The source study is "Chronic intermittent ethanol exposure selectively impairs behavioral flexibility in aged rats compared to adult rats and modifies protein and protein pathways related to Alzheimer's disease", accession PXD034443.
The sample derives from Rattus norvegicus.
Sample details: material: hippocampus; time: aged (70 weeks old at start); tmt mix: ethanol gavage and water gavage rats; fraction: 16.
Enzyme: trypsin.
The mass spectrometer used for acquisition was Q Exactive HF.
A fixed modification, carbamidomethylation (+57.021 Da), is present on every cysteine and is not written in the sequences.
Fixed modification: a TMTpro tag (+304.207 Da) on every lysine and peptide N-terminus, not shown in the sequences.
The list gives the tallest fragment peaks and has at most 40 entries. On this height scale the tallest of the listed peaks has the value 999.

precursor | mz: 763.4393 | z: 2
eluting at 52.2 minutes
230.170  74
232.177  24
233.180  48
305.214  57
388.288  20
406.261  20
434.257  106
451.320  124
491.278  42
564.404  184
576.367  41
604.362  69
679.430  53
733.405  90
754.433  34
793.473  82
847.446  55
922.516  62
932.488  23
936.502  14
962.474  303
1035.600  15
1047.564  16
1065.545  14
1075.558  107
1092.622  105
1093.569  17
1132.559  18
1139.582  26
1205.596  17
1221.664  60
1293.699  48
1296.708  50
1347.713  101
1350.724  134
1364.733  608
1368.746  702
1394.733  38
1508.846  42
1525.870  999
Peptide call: EGLENDLK
P(correct): 0.99
Chemical formula: C54[13C]14H114N12[15N]4O22
Monoisotopic mass: 1524.8645 Da
Precursor mass error: -0.3 ppm
Bond coverage: 7 of 7
Protein match: Programmed cell death 6-interacting protein (Pdcd6ip, Q9QZA2)
Observed mass: 1524.864 Da
Order taken from the database: none
Matched peaks: 305.214 (cleaved tag) | 406.261 (a1) | 434.257 (b1) | 451.320 (y1) | 491.278 (b2) | 564.404 (y2) | 576.367 (a3) | 604.362 (b3) | 679.430 (y3) | 733.405 (b4) | 754.433 (precursor-H2O(2+)) | 793.473 (y4) | 847.446 (b5) | 922.516 (y5) | 962.474 (b6) | 1035.600 (y6) | 1047.564 (a7) | 1075.558 (b7) | 1092.622 (y7) | 1525.870 (precursor)